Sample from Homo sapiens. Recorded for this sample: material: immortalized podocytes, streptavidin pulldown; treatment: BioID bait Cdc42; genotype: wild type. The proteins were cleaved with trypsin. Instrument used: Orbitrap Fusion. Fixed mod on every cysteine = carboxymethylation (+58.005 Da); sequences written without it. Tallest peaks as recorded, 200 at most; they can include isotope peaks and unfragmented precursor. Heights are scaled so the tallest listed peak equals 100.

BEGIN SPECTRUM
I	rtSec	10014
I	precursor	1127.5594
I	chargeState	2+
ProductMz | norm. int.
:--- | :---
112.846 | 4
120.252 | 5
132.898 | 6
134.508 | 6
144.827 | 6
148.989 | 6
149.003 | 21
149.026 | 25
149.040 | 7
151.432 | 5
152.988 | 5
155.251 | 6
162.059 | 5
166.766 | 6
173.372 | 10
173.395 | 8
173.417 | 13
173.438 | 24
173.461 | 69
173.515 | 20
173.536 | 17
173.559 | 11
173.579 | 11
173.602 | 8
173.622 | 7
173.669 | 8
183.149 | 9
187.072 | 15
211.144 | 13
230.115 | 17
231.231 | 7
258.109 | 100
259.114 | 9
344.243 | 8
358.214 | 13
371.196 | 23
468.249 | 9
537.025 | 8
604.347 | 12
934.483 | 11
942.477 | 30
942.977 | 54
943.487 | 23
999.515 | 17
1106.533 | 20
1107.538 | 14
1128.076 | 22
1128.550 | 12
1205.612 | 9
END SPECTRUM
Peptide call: (+27.99)-SAALPIFSSFVSNWDEATKR (confidence 35%)
Observed mass: 2253.104 Da
Matched peaks: 187.072 -> b2, 230.115 -> a3, 258.109 -> b3, 259.114 -> b3 13C, 358.214 -> int PIF, 371.196 -> b4, 468.249 -> b5, 604.347 -> y5, 942.477 -> y16(2+), 942.977 -> y16(2+) 13C, 1106.533 -> y9, 1107.538 -> y9 13C, 1205.612 -> y10